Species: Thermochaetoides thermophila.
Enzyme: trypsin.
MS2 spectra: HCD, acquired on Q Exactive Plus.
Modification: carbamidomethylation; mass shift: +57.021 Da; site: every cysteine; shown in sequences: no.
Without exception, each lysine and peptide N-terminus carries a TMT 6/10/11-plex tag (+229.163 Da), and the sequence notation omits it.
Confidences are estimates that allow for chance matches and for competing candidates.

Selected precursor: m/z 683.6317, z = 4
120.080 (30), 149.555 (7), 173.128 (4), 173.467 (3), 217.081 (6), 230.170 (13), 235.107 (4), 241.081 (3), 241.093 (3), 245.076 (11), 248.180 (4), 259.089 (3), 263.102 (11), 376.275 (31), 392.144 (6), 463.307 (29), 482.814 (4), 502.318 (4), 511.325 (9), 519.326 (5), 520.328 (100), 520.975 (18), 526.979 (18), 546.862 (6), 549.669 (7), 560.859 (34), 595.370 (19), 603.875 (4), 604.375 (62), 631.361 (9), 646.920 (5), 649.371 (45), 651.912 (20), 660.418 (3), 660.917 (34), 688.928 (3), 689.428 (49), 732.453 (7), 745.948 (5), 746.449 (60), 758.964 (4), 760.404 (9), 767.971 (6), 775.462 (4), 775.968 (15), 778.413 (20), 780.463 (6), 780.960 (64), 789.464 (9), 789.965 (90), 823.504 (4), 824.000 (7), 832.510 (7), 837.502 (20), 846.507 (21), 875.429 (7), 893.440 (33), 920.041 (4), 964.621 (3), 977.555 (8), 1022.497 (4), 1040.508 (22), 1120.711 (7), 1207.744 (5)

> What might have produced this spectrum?
KTLYGVSIGNSLFDEEGSK
Est. probability: 0.99

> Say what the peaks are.
y3 520.328
b11^2+ 789.965
b11-H2O^2+ 780.960
b7^2+ 604.375
b10^2+ 746.449
b9^2+ 689.428
y4 649.371
b8^2+ 660.917
b6^2+ 560.859
y6 893.440
y1 376.275
Imm-F 120.080
y2 463.307
y7 1040.508
b12^2+ 846.507
b12-H2O^2+ 837.502
y5 778.413
b8-H2O^2+ 651.912
b7-H2O^2+ 595.370
tag ion 230.170
int(DE) 245.076
int(FD) 263.102
y5-H2O 760.404
y4-H2O 631.361
b5^2+ 511.325
b14^2+ 977.555
y6-H2O 875.429
b6 1120.711
int(FDE) 392.144
int(DE-CO) 217.081
b7 1207.744
b4^2+ 482.814
int(FD-CO) 235.107
y7-H2O 1022.497
b13^2+ 920.041
y3-H2O 502.318
b4 964.621

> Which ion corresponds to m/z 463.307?
Peak at m/z 463.307, assigned y2: the last 2 residues (SK), charge 1+.

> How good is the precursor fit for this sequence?
Since the calculated m/z is 683.6335, the error works out to -2.6 ppm.

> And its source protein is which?
Phosphoglycerate kinase (CTHT_0037370, G0S7X8, Chaetomium thermophilum), residues 246 to 264.